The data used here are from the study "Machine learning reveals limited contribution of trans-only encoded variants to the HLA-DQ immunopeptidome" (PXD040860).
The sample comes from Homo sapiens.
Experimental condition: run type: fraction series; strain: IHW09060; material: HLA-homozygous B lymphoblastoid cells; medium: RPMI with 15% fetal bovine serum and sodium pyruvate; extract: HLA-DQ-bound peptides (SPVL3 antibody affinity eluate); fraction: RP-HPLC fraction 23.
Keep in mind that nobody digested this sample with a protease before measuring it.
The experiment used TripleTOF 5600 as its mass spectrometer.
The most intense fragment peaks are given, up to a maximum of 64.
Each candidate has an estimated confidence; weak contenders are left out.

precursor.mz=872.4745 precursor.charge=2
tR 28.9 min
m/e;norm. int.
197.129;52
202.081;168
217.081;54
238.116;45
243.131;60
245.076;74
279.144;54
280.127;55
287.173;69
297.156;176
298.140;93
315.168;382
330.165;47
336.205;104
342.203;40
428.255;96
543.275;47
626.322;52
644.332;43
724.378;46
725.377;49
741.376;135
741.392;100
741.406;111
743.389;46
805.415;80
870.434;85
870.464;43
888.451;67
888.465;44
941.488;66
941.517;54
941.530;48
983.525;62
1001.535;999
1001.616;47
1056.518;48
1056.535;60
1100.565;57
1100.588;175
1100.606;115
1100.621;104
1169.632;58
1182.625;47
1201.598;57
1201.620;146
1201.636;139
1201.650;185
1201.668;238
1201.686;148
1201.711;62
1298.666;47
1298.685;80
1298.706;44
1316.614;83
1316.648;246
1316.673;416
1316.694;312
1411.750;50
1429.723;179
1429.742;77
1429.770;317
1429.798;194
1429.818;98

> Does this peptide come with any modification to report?
The answer is no.

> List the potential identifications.
1. NSLLDTVPVRSSVDEL | 99%

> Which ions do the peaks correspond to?
  197.129 internal VP
  202.081 b2
  217.081 internal DT
  243.131 y2-H2O
  245.076 internal DE
  287.173 a3
  297.156 b3-H2O
  298.140 b3-NH3
  315.168 b3
  330.165 internal LDT
  342.203 internal LLD
  428.255 b4
  543.275 b5
  626.322 b6-H2O
  644.332 b6
  725.377 b7-H2O
  743.389 b7
  805.415 y7
  983.525 y9-H2O
  1001.535 y9
  1100.588 y10
  1182.625 b11
  1201.636 y11
  1298.666 y12-H2O
  1316.673 y12
  1411.750 y13-H2O
  1429.742 y13

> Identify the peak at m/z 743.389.
At m/z 743.389: b7, corresponding to the first 7 residues (NSLLDTV), charge 1+.

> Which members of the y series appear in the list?
y7, y9, y10, y11, y12 and y13.